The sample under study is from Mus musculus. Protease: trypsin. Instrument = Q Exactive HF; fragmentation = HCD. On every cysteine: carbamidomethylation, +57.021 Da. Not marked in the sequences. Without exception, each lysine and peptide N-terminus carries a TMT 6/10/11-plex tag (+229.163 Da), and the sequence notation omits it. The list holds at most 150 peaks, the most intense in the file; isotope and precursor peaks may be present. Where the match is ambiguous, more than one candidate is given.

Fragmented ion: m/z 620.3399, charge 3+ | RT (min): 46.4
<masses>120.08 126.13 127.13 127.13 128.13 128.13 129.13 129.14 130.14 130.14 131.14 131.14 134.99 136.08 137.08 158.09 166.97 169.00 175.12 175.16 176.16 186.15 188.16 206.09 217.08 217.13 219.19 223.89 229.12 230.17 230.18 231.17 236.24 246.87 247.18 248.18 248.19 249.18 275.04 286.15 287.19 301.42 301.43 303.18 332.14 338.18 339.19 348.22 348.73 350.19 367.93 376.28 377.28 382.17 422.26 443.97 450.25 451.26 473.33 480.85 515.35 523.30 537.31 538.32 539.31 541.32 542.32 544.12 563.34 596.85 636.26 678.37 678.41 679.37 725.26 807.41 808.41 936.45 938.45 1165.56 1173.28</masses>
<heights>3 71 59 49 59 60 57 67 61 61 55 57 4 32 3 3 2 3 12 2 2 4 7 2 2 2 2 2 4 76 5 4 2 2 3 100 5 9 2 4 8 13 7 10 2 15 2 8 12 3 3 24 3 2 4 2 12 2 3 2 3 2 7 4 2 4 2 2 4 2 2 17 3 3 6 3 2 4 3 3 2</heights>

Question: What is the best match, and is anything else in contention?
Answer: GYLDEELDYRK - 99%

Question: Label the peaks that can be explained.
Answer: 230.17 intact tag; 126.13 reporter; 129.14 reporter; 130.14 reporter; 130.14 reporter; 128.13 reporter; 127.13 reporter; 128.13 reporter; 129.13 reporter; 131.14 reporter; 131.14 reporter; 127.13 reporter; 136.08 imm Y; 376.28 y1; 678.37 b4; 450.25 b2; 287.19 b1; 348.22 y3++; 563.34 b3; 231.17 intact tag M+1; 422.26 a2; 936.45 b6; 678.41 y3-NH3; 679.37 b4 M+1; 515.35 y2-NH3; 377.28 y1 M+1; 807.41 b5; 137.08 imm Y M+1; 451.26 b2 M+1; 808.41 b5 M+1

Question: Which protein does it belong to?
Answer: Janus kinase and microtubule-interacting protein 3 (Jakmip3, Q5DTN8), residues 720 to 730.

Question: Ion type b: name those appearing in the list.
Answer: b1, b2, b3, b4, b5 and b6.

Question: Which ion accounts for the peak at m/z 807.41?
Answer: The ion observed at m/z 807.41 is b5. It represents the first 5 residues (GYLDE), charge 1+.

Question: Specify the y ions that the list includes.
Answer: y1 and y3.